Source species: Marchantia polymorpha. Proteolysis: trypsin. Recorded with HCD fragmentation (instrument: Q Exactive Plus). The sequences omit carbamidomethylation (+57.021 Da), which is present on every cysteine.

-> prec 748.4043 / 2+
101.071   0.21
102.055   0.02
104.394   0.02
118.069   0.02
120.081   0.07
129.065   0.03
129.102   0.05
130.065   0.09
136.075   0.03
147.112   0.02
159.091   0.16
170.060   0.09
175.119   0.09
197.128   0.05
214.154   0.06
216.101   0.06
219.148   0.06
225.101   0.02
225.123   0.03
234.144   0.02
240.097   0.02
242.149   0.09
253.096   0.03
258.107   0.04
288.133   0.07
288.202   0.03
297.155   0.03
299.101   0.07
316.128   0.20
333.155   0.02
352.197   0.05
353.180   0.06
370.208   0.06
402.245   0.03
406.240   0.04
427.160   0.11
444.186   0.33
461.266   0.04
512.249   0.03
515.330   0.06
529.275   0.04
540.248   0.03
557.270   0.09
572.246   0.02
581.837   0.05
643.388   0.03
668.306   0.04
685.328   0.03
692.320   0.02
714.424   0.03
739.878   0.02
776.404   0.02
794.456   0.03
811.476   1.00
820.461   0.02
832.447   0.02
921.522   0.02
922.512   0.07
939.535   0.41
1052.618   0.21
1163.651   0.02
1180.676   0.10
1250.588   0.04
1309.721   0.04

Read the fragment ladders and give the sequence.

The 2+ precursor ion, m/z 748.4043, has neutral mass 1494.794 Da.

y ions in order from the C-terminus, measured from water plus a proton (19.018):
y1 175.119: +156.101 = R
y2 288.202: +113.083 = L/I
y3 402.245: +114.043 = N
y4 515.330: +113.085 = L/I
y5 643.388: +128.058 = Q
y6 714.424: +71.036 = A
y7 811.476: +97.052 = P
y8 939.535: +128.059 = Q
y9 1052.618: +113.083 = L/I
y10 1180.676: +128.058 = Q
y11 1309.721: +129.045 = E
Difference between MH+ and the last y ion: 186.08 = W

b ladder (N-terminus first), start = proton (1.007):
b2 316.128: +315.121 = a gap that could be E + W
b3 444.186: +128.058 = Q
b4 557.270: +113.084 = L/I
b5 685.328: +128.058 = Q

Peptide: WEQIQPAQLNLR | calculated mass: 1494.794 Da. Telling L from I takes more than these masses.

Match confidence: 99%
Assignments:
- 101.071: immonium Q
- 102.055: immonium E
- 159.091: immonium W
- 175.119: y1
- 214.154: internal QI-CO
- 240.097: internal EQ-H2O
- 242.149: internal QI
- 258.107: internal EQ
- 288.133: a2
- 288.202: y2
- 297.155: internal QPA
- 316.128: b2
- 370.208: internal QIQ
- 402.245: y3
- 406.240: y7++
- 427.160: b3-NH3
- 444.186: b3
- 515.330: y4
- 529.275: a4
- 540.248: b4-NH3
- 557.270: b4
- 643.388: y5
- 668.306: b5-NH3
- 685.328: b5
- 714.424: y6
- 794.456: y7-NH3
- 811.476: y7
- 922.512: y8-NH3
- 939.535: y8
- 1052.618: y9
- 1163.651: y10-NH3
- 1180.676: y10
- 1309.721: y11